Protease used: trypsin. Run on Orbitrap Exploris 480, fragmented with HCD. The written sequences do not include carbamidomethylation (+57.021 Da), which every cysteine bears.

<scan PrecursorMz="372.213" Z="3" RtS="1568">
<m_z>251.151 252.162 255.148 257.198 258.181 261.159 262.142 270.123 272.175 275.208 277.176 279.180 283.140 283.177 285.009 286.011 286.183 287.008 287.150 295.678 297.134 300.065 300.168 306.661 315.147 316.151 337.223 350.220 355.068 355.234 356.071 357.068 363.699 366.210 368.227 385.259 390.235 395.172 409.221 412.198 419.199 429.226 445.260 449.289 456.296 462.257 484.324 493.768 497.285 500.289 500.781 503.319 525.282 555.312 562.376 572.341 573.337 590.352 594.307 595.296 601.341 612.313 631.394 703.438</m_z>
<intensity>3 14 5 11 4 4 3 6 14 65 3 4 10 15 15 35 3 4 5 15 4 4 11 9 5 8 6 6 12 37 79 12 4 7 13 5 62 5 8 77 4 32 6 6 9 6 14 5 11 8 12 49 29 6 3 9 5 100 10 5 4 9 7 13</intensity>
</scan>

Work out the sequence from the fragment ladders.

The 3+ precursor at m/z 372.213 corresponds to a neutral mass of 1113.617 Da.

Take water plus a proton (19.018) as the start and read the y series from the C-terminus:
y2 275.208: +256.190 = a mass that would fit K + K
y3 390.235: +115.027 = D
y4 503.319: +113.084 = L/I
y5 590.352: +87.033 = S
y6 703.438: +113.086 = L/I
Last y -> MH+ (whole peptide): 411.19 = a gap (residues unknown)

b ions: N-terminus first, starting mass one proton (1.007):
b(n) 412.198: +411.191 = a gap (residues unknown)
b(n) 525.282: +113.084 = L/I
b(n) 612.313: +87.031 = S

From these steps alone: (411.191 Da)LSLD(256.190 Da). L is written for L/I.

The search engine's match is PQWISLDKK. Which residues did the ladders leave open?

The gap of 411.191 is PQW, calculated 411.191.
The gap of 256.190 is KK, calculated 256.190.
The peptide's calculated mass is 1113.618 Da.

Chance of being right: 99%
Peak identities: 275.208 y2 +KK, 390.235 y3 +D, 503.319 y4 +L, 252.162 y4^2, 590.352 y5 +S, 295.678 y5^2, 703.438 y6 +I, 445.260 y7^2 +W, 412.198 b3 +PQW, 525.282 b4 +I, 612.313 b5 +S, 257.198 y2-H2O, 258.181 y2-NH3, 572.341 y5-H2O, 500.289 y8-H2O^2, 500.781 y8-NH3^2, 395.172 b3-NH3, 594.307 b5-H2O, 497.285 a4, 366.210 prec-H2O^3, 287.150 int(QW-CO), 315.147 int(QW), 316.151 int(SLD)